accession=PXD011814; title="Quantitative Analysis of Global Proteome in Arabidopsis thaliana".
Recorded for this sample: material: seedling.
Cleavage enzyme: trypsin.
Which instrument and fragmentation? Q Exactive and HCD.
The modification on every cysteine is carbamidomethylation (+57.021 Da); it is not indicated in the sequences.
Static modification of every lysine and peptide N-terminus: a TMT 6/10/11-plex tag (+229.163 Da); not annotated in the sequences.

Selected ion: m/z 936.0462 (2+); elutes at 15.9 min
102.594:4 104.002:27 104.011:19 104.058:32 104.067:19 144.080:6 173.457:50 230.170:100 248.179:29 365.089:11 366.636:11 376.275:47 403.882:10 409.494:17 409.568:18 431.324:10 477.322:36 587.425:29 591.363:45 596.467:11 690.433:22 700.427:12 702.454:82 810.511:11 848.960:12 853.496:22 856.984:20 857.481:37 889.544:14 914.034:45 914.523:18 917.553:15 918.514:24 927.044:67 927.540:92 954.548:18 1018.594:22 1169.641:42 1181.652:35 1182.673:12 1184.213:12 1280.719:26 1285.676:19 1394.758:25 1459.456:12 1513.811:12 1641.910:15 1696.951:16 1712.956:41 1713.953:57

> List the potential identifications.
KDSQTYVNTK
Certainty: confident, 99%

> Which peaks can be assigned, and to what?
  376.275 y1
  477.322 y2
  591.363 y3
  690.433 y4
  853.496 y5
  954.548 y6
  1169.641 y8
  587.425 b1
  702.454 b2
  917.553 b4
  1018.594 b5
  1181.652 b6
  1280.719 b7
  1394.758 b8
  889.544 a4
  927.044 precursor-H2O^2
  927.540 precursor-NH3^2
  230.170 intact tag

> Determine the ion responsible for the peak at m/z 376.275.
What appears at m/z 376.275 is y1, namely the last residue (K), charge 1+.